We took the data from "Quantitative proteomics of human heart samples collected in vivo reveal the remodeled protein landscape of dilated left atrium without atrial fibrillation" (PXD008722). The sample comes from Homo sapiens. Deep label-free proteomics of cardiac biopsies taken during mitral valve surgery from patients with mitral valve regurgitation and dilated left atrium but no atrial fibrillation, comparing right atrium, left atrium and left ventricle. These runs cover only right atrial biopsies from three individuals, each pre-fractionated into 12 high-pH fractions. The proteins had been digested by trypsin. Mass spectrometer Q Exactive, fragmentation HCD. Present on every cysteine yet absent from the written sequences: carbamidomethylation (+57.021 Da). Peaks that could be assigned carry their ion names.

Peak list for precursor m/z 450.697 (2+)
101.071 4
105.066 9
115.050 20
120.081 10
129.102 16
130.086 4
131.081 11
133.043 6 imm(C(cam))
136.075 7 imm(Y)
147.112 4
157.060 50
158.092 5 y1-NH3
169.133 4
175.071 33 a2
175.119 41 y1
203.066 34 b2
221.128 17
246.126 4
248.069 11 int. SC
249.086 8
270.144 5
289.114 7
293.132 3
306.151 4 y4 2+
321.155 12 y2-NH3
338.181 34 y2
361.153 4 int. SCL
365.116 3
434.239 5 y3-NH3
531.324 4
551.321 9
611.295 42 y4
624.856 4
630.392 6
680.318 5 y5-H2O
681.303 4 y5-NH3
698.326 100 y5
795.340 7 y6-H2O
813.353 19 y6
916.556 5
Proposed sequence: SDSCLYR
Confidence: 99%
PTMs: only the fixed ones
Molecular formula: C36H57N11O14S
Bonds covered: 5 of 6
Protein match: A-kinase anchor protein SPHKAP (SPHKAP, Q2M3C7)
Location: 1288-1294
Observed mass: 899.379 Da
Residues the ladder does not order: C4-L5